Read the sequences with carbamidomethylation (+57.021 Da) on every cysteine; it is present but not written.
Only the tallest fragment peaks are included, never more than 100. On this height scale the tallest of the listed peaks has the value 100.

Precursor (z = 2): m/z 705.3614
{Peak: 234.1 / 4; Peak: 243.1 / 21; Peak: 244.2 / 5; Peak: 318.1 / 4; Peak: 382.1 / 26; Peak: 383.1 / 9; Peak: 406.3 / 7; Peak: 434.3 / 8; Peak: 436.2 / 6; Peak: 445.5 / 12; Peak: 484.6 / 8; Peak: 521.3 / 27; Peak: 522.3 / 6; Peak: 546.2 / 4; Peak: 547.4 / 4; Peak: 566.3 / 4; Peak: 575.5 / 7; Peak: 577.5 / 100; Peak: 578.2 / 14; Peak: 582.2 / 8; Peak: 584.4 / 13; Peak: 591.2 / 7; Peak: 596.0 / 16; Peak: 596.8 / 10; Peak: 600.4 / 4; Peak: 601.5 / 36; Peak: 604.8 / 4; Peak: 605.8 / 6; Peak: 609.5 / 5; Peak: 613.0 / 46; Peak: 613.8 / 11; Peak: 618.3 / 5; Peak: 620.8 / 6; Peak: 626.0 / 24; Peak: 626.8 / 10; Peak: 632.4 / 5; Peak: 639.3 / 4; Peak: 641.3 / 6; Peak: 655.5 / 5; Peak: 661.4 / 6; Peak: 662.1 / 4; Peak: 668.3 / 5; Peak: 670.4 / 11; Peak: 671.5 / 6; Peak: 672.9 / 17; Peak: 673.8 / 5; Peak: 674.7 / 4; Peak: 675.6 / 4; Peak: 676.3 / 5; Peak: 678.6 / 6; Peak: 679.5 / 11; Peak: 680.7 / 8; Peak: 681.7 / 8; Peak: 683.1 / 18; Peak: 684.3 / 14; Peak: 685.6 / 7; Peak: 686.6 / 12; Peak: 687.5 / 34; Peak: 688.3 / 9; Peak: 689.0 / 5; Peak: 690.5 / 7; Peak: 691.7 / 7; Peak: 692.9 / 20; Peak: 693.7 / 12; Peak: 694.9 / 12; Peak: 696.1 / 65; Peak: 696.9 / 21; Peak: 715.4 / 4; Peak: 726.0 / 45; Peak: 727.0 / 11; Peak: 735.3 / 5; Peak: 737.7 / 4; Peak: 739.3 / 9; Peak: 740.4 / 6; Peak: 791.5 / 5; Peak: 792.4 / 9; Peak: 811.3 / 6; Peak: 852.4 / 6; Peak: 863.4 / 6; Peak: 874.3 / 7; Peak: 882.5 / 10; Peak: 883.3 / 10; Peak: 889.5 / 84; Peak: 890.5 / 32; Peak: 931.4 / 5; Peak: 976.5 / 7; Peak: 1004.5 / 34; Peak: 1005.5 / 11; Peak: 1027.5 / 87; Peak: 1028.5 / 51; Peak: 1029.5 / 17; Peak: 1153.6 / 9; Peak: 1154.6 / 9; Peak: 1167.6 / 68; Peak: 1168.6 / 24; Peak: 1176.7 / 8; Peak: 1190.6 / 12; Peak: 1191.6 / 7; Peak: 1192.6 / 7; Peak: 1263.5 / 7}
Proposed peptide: LEYDPSGTITVSK, probability 99%
Molecular formula: C62H100N14O23
Monoisotopic mass: 1408.7086 Da
Matched intensity: 31%
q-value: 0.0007
From protein: Large ribosomal subunit protein uL6c (KP509_25G034500, A0A8T2RRT6)
Protein positions: 92-104
Protein's organism: Ceratopteris richardii
Residues whose order the peaks leave open: L1-E2, S6-T8, T10-V11, S12-K13
Fragment matches: y2+ (234.1), b2+ (243.1), b3+ (406.3), y4+ (434.3), y9++ (445.5), b4+ (521.3), b4+ 13C (522.3), y5+ (547.4), y11++ (584.4), b5-H2O+ (600.4), b5+ (618.3), p-H2O++ (696.1), y8+ (792.4), b8+ (863.4), y9+ (889.5), y9+ 13C (890.5), b9+ (976.5), y10+ (1004.5), y10+ 13C (1005.5), y11+ (1167.6), y11+ 13C (1168.6), b11+ (1176.7)

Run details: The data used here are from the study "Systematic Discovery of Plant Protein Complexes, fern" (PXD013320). The sample under study is from Ceratopteris richardii. Conditions of this sample: run type: fraction series; material: frond extract; extract: native extract, size exclusion chromatography. The protease used was trypsin. Spectra from Orbitrap Fusion. MS2 resolution: low (0.5 m/z tolerance).